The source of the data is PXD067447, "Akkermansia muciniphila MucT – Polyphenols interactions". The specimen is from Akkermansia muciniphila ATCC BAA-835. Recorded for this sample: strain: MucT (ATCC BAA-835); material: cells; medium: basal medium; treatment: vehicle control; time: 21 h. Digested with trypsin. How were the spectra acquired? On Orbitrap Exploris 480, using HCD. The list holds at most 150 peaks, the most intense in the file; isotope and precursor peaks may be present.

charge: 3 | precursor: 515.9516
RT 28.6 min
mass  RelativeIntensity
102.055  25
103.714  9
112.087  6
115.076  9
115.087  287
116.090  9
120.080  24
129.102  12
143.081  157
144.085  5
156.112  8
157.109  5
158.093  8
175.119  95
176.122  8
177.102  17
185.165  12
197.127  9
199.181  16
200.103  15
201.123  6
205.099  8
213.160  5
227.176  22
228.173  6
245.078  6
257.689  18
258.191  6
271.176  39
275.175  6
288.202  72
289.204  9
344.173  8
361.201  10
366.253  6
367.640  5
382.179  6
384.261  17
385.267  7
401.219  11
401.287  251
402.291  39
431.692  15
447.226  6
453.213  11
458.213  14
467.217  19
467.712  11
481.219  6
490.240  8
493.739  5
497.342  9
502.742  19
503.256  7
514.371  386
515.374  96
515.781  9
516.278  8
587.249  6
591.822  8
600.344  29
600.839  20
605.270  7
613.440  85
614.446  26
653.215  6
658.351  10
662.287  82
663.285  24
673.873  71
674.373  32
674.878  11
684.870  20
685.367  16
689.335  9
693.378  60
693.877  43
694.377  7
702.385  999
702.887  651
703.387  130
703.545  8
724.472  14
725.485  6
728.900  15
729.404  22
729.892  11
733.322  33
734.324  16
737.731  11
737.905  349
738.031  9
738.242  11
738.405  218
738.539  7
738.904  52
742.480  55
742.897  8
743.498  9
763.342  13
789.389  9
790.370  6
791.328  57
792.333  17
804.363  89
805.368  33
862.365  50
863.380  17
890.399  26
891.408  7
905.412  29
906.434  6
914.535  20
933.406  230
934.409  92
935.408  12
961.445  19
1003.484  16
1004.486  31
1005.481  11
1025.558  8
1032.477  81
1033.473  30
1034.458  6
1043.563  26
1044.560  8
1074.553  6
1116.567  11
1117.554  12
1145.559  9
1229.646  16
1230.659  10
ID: AAGFREGDEVILLR - 99%
PTMs: none; Formula: C68H112N20O21; Precursor mass error: +1.2 ppm; Cleavages seen: 13 of 13; From protein: enoyl-[acyl-carrier-protein] reductase (Amuc_1190, B2URD0); Protein positions: 80-93; Protein's organism: Akkermansia muciniphila; Precursor neutral mass: 1544.833 Da
Marked peaks:
- 102.06: immonium E
- 112.09: immonium R-NH3
- 115.09: a2
- 116.09: a2 isotope
- 120.08: immonium F
- 143.08: b2
- 144.09: b2 isotope
- 157.11: y1-H2O
- 158.09: y1-NH3
- 175.12: y1
- 176.12: y1 isotope
- 177.10: GF-CO internal
- 185.17: VI-CO internal
- 199.18: IL-CO internal
- 200.10: b3
- 205.10: GF internal
- 213.16: VI internal
- 227.18: IL internal
- 245.08: DE internal
- 257.69: y4++
- 258.19: y4++ isotope
- 271.18: y2-NH3
- 288.20: y2
- 289.20: y2 isotope
- 361.20: GFR internal
- 384.26: y3-NH3
- 385.27: y3-NH3 isotope
- 401.29: y3
- 402.29: y3 isotope
- 490.24: GFRE internal
- 497.34: y4-NH3
- 591.82: y10-NH3++
- 600.34: y10++
- 613.44: y5
- 614.45: y5 isotope
- 673.87: y11++
- 674.37: y11++ isotope
- 674.88: y11++ 2nd isotope
- 689.34: b7
- 693.38: y12-H2O++
- 693.88: y12-H2O++ isotope
- 694.38: y12-H2O++ 2nd isotope
- 702.39: y12++
- 702.89: y12++ isotope
- 703.39: y12++ 2nd isotope
- 724.47: y6-H2O
- 728.90: y13-H2O++
- 729.40: y13-H2O++ isotope
- 737.91: y13++
- 738.41: y13++ isotope
- 738.90: y13++ 2nd isotope
- 742.48: y6
- 804.36: b8
- 805.37: b8 isotope
- 905.41: a9
- 914.54: y8
- 933.41: b9
- 934.41: b9 isotope
- 935.41: b9 2nd isotope
- 1025.56: y9-H2O
- 1032.48: b10
- 1033.47: b10 isotope
- 1043.56: y9
- 1044.56: y9 isotope
- 1145.56: b11